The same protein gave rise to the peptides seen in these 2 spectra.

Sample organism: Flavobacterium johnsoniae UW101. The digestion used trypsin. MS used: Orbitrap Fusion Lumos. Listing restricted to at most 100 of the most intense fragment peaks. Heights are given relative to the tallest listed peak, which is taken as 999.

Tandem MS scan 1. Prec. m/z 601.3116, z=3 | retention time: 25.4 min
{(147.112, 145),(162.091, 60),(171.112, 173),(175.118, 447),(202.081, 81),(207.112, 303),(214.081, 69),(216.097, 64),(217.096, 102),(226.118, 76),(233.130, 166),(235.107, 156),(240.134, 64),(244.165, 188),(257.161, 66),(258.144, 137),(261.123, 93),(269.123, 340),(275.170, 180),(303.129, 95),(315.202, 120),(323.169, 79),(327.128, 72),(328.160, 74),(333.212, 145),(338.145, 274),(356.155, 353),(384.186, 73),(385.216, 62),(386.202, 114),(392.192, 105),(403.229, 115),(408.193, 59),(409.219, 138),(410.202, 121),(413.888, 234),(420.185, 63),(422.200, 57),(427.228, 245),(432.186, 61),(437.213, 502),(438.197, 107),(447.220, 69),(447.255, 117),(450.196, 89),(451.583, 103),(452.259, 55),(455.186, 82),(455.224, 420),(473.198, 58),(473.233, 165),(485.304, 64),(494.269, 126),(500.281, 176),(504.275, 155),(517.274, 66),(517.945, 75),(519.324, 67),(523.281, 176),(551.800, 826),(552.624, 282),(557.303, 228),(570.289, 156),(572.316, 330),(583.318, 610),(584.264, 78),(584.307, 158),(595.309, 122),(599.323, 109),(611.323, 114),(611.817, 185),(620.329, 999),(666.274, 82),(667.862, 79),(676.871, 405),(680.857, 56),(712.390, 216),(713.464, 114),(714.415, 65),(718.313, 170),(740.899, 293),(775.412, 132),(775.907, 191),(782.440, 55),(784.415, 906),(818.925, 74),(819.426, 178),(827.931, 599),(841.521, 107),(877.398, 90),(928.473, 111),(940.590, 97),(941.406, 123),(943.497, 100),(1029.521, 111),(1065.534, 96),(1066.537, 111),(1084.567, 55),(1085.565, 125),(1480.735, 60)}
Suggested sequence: FSSGAIHGSLTQGIRDR (confidence 99%)
Ions assigned: 175.118: y1, 551.800: y10 2+, 620.329: y11 2+, 676.871: y12 2+, 712.390: y13 2+, 740.899: y14 2+, 494.269: y14 3+, 784.415: y15 2+, 523.281: y15 3+, 827.931: y16 2+, 235.107: b2, 450.196: b5, 599.323: y5-NH3, 1085.565: y10-NH3, 611.323: y11-H2O 2+, 611.817: y11-NH3 2+, 667.862: y12-H2O 2+, 775.412: y15-H2O 2+, 775.907: y15-NH3 2+, 818.925: y16-H2O 2+, 819.426: y16-NH3 2+, 217.096: b2-H2O, 432.186: b5-H2O, 207.112: a2, 422.200: a5, 595.309: prec-H2O 3+, 171.112: internal GI, 216.097: internal SGA, 240.134: internal GSL-H2O, 258.144: internal GSL, 303.129: internal SSGA, 385.216: internal IRD

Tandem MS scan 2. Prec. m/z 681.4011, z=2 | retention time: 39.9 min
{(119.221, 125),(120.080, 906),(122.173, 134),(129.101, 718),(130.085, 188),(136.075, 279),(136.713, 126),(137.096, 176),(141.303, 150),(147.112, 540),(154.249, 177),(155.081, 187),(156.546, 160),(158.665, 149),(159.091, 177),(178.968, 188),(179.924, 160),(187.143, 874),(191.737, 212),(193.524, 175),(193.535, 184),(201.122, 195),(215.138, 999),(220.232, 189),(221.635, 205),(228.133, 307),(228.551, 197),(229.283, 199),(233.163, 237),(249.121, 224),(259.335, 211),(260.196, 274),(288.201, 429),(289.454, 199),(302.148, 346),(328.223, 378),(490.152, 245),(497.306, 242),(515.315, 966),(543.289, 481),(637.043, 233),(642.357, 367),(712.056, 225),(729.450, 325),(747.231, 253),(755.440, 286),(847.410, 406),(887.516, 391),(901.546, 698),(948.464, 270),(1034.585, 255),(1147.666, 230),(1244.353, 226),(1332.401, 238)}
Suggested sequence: TLLFSATLPGTIK (confidence 99%)
Ions assigned: 147.112: y1, 260.196: y2, 515.315: y5, 729.450: y7, 887.516: y9, 1034.585: y10, 1147.666: y11, 215.138: b2, 328.223: b3, 129.101: y1-H2O, 130.085: y1-NH3, 497.306: y5-H2O, 187.143: a2, 120.080: Imm-F

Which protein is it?
DEAD/DEAH box helicase domain protein (Fjoh_2850, A5FFZ1).

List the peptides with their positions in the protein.
TLLFSATLPGTIK (180-192), FSSGAIHGSLTQGIRDR (268-284).

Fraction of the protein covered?
In residues: 30 of 444, or 7%.